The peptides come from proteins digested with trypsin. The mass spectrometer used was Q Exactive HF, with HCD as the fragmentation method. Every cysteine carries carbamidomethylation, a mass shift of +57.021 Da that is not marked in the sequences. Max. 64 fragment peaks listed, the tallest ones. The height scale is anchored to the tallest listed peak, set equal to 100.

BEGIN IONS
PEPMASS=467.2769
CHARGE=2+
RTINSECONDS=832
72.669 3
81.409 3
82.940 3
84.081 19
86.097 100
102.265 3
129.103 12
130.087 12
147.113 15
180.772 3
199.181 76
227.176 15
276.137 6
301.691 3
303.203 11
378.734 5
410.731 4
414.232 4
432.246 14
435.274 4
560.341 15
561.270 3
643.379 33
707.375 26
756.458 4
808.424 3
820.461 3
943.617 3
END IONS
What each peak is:
| m/z | ion |
|---|---|
| 84.081 | K-NH3 immonium |
| 86.097 | L/I immonium |
| 129.103 | y1-H2O |
| 130.087 | y1-NH3 |
| 147.113 | y1 |
| 199.181 | a2 |
| 227.176 | b2 |
| 276.137 | internal M[Oxidation]K |
| 303.203 | y3 |
| 378.734 | y7-CH4SO++ |
| 410.731 | y7++ |
| 414.232 | y4-H2O |
| 432.246 | y4 |
| 435.274 | parent-CH4SO++ |
| 560.341 | y5 |
| 643.379 | y6-CH4SO |
| 707.375 | y6 |
| 756.458 | y7-CH4SO |
| 820.461 | y7 |
Putative peptide: LIM[Oxidation]KEGVK
Assignment confidence: firm
Chemical formula: C41H76N10O12S
Precursor mass error: +3.0 ppm
Matched intensity: 93%
Measured neutral mass: 932.539 Da